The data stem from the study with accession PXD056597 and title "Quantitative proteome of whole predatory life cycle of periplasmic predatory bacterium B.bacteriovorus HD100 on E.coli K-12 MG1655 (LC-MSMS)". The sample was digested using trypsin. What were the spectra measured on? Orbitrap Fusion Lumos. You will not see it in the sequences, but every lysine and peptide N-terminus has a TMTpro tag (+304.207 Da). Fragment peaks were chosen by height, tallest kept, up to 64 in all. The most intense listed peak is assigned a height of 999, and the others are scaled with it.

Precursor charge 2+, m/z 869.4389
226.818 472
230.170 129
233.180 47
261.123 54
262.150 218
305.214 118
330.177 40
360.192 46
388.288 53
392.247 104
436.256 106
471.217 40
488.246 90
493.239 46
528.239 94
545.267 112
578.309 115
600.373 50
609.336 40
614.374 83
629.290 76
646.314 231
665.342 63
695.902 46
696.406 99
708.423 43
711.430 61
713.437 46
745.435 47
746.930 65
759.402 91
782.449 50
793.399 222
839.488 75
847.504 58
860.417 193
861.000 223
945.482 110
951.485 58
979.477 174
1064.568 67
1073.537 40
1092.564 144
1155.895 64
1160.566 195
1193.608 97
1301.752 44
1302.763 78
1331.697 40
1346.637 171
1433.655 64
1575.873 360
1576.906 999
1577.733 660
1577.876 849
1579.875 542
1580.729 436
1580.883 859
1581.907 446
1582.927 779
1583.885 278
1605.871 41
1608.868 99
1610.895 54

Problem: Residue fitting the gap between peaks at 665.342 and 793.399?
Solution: Subtraction gives 128.057, which matches the residue mass of glutamine (Q) (128.059).

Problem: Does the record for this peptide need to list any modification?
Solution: No, none to report.

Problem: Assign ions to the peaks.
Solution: y2 +SR at 262.150, y4 +PE at 488.246, y5 +G at 545.267, y6 +T at 646.314, y7 +I at 759.402, y8 +W at 945.482, y9 +Q at 1073.537, y10 +S at 1160.566, y12 +GE at 1346.637, b1 +S at 392.247, b3 +GE at 578.309, b4 +S at 665.342, b5 +Q at 793.399, b6 +W at 979.477, b7 +I at 1092.564, b8 +T at 1193.608, y4-NH3 at 471.217, y5-NH3 at 528.239, y6-NH3 at 629.290, a6 at 951.485, a7 at 1064.568, intact tag at 305.214

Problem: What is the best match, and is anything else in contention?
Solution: SGESQWITGPESR (confidence 0.99)

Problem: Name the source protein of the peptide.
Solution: Riboflavin biosynthesis protein RibD (ribD, Q6MHJ9), residues 191 to 203.